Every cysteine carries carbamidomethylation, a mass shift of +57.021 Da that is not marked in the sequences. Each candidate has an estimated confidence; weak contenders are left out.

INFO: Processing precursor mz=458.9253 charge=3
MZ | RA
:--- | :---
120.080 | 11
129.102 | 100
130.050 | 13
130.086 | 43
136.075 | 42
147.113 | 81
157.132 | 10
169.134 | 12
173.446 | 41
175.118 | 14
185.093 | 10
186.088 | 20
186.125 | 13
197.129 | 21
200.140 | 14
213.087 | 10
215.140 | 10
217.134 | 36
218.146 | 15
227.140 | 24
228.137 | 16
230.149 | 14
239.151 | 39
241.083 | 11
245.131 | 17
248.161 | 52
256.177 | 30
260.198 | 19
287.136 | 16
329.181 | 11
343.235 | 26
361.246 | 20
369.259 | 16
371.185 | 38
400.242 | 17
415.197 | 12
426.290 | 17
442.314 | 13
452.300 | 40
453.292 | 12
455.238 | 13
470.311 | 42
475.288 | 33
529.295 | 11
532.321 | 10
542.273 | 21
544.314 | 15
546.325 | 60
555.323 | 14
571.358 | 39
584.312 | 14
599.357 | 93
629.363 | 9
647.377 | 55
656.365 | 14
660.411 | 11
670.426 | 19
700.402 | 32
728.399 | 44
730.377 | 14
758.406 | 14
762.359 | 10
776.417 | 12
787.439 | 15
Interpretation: VRLTEETANLTK
Probability correct: 0.99
Calculated mass: 1373.7514 Da
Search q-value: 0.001
Neutral mass: 1373.754 Da
Peaks accounted for: 120.08 b_2-NH3^2 | 129.10 y_1-H2O | 130.09 y_1-NH3 | 147.11 y_1 | 186.09 internal-AN | 197.13 internal-LT-H2O | 215.14 internal-LT | 230.15 y_2-H2O | 239.15 b_2-NH3 | 248.16 y_2 | 256.18 b_2 | 287.14 internal-TAN | 329.18 internal-NLT | 343.24 y_3-H2O | 361.25 y_3 | 369.26 b_3 | 442.31 a_4 | 452.30 b_4-H2O | 470.31 b_4 | 475.29 y_4 | 529.30 y_5-NH3 | 546.33 y_5 | 571.36 a_5 | 599.36 b_5 | 629.36 y_6-H2O | 647.38 y_6 | 700.40 a_6 | 728.40 b_6 | 758.41 y_7-H2O | 776.42 y_7

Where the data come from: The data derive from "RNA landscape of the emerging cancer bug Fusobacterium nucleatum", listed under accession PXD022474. Organism(s): Fusobacterium nucleatum subsp. nucleatum ATCC 23726. The sample: strain: ATCC 23726. Proteolysis was carried out with trypsin. Data were collected with HCD fragmentation on Orbitrap Fusion.